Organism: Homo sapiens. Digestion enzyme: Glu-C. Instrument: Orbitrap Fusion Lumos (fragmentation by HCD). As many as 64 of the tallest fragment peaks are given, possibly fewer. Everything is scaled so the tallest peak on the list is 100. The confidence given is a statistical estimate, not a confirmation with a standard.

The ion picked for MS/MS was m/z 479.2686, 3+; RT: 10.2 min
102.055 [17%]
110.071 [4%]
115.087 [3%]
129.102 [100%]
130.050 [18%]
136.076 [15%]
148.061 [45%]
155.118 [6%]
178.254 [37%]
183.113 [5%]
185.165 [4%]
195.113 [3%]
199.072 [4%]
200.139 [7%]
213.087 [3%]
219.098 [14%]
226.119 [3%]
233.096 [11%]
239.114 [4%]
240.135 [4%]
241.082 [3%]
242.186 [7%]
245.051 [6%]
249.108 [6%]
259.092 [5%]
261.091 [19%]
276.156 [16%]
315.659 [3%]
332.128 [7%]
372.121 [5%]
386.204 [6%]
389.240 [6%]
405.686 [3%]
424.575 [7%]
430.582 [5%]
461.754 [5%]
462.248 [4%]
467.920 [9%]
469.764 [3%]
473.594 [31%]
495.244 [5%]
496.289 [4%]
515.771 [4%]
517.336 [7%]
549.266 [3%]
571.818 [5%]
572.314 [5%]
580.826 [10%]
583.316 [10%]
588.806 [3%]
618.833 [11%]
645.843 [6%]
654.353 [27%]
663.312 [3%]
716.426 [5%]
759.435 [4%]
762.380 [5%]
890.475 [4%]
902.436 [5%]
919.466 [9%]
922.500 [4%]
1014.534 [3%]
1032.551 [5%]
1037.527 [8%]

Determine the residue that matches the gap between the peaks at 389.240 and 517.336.
Peak-to-peak difference 128.096; matches lysine (K), residue mass 128.095.

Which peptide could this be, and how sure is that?
1. KAAKDYNQKLKE - 99%

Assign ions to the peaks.
y1 = 148.061; parent-NH3³⁺ = 473.594; y11²⁺ = 654.353; y1-H2O = 130.050; imm(E) = 102.055; y2 = 276.156; imm(Y) = 136.076; y10²⁺ = 618.833; b10²⁺ = 580.826; y9²⁺ = 583.316; b8 = 919.466; y8 = 1037.527; b2 = 200.139; int. KL = 242.186; y4 = 517.336; y11-NH3²⁺ = 645.843; y3 = 389.240; int. AAKD = 386.204; b10-NH3²⁺ = 572.314; b2-NH3 = 183.113; b8-NH3 = 902.436; y7²⁺ = 461.754; b10-H2O²⁺ = 571.818; y6 = 759.435; y7 = 922.500; b5-H2O = 496.289; b9-NH3²⁺ = 515.771